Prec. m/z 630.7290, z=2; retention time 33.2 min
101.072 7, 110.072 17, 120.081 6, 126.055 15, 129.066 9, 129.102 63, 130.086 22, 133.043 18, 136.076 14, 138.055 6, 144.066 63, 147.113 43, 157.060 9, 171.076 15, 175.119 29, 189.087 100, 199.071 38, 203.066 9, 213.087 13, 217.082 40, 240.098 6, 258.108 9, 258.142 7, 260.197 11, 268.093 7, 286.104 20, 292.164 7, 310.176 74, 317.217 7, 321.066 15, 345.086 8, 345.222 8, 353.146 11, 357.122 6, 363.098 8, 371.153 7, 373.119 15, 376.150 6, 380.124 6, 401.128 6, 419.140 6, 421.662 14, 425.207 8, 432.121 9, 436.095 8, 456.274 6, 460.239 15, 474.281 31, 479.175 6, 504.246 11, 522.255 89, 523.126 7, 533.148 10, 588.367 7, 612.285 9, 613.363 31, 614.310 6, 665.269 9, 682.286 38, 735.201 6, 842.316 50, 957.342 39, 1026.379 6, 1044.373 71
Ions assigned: {"y1": 147.113, "y2": 310.176, "y3": 425.207, "y4": 522.255, "y5": 682.286, "y6": 842.316, "y6++": 421.662, "y7": 957.342, "y7++": 479.175, "y8": 1044.373, "b2": 217.082, "b4": 419.140, "y1-H2O": 129.102, "y1-NH3": 130.086, "y2-H2O": 292.164, "y4-H2O": 504.246, "b2-H2O": 199.071, "b3-H2O": 286.104, "b4-H2O": 401.128, "a2": 189.087, "int SD": 203.066, "int PD": 213.087, "int C[Carbamidomethyl]C[Carbamidomethyl]": 321.066, "int SDC[Carbamidomethyl]-H2O": 345.086, "int SDC[Carbamidomethyl]": 363.098, "int C[Carbamidomethyl]PD": 373.119, "int PDY": 376.150, "int DC[Carbamidomethyl]C[Carbamidomethyl]": 436.095, "int SDC[Carbamidomethyl]C[Carbamidomethyl]": 523.126, "int DC[Carbamidomethyl]C[Carbamidomethyl]P": 533.148, "C(cam) immonium": 133.043, "Y immonium": 136.076}
Matches:
#1 DTSDC[Carbamidomethyl]C[Carbamidomethyl]PDYK	confident, 99%
Elemental formula: C49H73N13O22S2
Precursor error: -0.0 ppm
Bonds covered: 8 of 9
Species: Mus musculus
Precursor neutral mass: 1259.443 Da
Residues whose order the peaks leave open: D1-T2

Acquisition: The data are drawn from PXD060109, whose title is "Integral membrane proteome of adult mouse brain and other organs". Sample from Mus musculus. Conditions of this sample: genotype: wild type; material: kidney; extract: integral membrane fraction (carbonate-extracted); time: adult. Digestion was done with trypsin.